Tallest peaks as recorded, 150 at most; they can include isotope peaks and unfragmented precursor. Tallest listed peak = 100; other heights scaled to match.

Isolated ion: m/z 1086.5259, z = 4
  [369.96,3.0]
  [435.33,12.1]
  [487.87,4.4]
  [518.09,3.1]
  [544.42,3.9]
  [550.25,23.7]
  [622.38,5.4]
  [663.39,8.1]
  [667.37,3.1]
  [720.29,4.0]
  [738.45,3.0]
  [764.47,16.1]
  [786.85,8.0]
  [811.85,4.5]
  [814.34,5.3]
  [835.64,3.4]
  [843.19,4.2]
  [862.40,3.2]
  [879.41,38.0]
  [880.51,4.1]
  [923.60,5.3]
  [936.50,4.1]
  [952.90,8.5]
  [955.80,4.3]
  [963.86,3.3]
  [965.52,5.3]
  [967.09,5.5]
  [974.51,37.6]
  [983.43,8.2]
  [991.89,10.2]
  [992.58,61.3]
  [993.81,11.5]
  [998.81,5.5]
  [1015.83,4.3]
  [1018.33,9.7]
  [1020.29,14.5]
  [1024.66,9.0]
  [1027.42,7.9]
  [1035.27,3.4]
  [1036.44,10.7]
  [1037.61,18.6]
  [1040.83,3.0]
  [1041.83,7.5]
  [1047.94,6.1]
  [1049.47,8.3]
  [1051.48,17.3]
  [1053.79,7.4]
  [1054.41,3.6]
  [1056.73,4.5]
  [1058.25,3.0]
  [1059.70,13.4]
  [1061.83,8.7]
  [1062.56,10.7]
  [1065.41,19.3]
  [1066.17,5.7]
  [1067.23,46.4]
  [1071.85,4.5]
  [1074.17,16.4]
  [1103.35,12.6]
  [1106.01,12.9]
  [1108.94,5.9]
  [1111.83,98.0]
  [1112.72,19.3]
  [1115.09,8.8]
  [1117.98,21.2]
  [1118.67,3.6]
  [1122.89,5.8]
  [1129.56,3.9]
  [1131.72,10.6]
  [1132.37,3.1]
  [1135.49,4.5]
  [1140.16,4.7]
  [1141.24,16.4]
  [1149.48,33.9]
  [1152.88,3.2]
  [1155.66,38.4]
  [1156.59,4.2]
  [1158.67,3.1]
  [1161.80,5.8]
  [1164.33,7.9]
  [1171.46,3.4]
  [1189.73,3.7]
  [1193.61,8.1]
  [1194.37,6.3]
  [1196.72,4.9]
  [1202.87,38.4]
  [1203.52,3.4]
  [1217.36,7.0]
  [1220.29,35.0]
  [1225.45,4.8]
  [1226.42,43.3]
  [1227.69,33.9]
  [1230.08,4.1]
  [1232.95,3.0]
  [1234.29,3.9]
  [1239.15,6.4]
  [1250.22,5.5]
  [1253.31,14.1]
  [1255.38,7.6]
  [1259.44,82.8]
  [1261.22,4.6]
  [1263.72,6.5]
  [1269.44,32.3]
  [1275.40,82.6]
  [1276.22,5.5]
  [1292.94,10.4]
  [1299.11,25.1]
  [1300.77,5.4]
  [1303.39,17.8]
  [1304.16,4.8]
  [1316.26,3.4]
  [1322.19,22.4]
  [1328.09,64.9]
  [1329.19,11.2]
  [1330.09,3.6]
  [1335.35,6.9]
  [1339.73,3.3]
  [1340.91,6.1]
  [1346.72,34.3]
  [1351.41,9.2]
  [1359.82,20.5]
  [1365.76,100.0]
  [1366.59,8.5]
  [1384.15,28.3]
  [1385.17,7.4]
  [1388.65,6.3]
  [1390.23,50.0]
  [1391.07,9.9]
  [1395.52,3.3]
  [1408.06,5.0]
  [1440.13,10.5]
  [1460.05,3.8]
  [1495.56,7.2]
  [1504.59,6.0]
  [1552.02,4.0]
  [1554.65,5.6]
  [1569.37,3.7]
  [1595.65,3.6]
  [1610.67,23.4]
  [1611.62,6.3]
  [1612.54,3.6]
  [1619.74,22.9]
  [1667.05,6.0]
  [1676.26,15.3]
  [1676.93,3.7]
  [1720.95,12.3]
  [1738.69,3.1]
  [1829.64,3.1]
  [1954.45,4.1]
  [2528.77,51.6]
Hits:
- TFISAFANALINSQGINEGAKDDVRDMEETILDTLDEMR 99%
Chemical formula: C184H296N50O67S2; Error: +0.3 ppm; Matched intensity: 43%; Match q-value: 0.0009; From protein: Major ampullate spidroin 3C variant 1 (MaSp3C1, A0A8X6USJ2); Measured neutral mass: 4342.074 Da; Residues whose order the peaks leave open: T1-I3, N8-A9, S13-D23, R25-D26, M38-R39
Ions assigned:
- 435.33: y3
- 550.25: y4
- 663.39: y5
- 667.37: b6
- 720.29: b7-H2O
- 738.45: b7
- 764.47: y6
- 862.40: y7-NH3
- 879.41: y7
- 880.51: y7 M+1
- 923.60: b9
- 974.51: y8-H2O or b19²⁺
- 983.43: y16²⁺
- 992.58: y8
- 1036.44: b10
- 1103.35: y29³⁺
- 1117.98: b31³⁺
- 1131.72: b11-H2O
- 1141.24: y30³⁺
- 1149.48: b11
- 1155.66: b32³⁺
- 1202.87: y32³⁺
- 1226.42: y21²⁺ or y33³⁺
- 1227.69: b34³⁺
- 1239.15: b24²⁺
- 1263.72: b12
- 1275.40: y34³⁺
- 1299.11: y35³⁺
- 1322.19: y36-H2O³⁺
- 1328.09: y36³⁺
- 1346.72: b37³⁺
- 1365.76: y37³⁺ or b26-H2O²⁺
- 1440.13: b27²⁺
- 1569.37: b29²⁺
- 1595.65: y13
- 1619.74: b30²⁺
- 1676.26: b31²⁺

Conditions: The sample is from Nephila pilipes. Sample conditions: material: dragline silk. Protease for the digest: trypsin. Mass spectrometer: LTQ Orbitrap. Fragment masses are of low resolution, good to about 0.5 m/z.